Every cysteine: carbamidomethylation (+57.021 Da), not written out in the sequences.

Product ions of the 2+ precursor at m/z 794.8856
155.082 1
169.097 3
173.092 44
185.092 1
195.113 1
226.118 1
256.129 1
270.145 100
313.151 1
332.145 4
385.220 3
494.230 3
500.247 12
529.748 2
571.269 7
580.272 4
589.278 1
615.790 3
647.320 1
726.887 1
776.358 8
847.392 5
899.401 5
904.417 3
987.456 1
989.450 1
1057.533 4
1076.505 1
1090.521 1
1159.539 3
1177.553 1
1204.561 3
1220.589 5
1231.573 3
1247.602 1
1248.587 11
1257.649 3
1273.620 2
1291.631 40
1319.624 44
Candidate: RLDDFEAGTATAAPPG
Confidence: high
Other possibilities: none in contention
Modifications: none
Monoisotopic mass: 1587.7529 Da
Cleavages seen: 11 of 15
Measured neutral mass: 1587.757 Da
Residues whose order the peaks leave open: R1-D3, T9-A10, P15-G16
Fragment annotation:
- y2, 173.092
- y3, 270.145
- b3, 385.220
- b4, 500.247
- b5, 647.320
- b6, 776.358
- b7, 847.392
- b8, 904.417
- b10, 1076.505
- b11, 1177.553
- b11++, 589.278
- b12, 1248.587
- b13, 1319.624
- y2-H2O, 155.082
- b9-H2O, 987.456
- b9-H2O++, 494.230
- b10-H2O++, 529.748
- b11-H2O, 1159.539
- b11-H2O++, 580.272
- b12-H2O++, 615.790
- a12, 1220.589
- a13, 1291.631
- internal AP, 169.097
- internal PP, 195.113

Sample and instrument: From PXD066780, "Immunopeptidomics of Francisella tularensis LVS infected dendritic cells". Digestion protocol: none (no protease). Recorded on Q Exactive.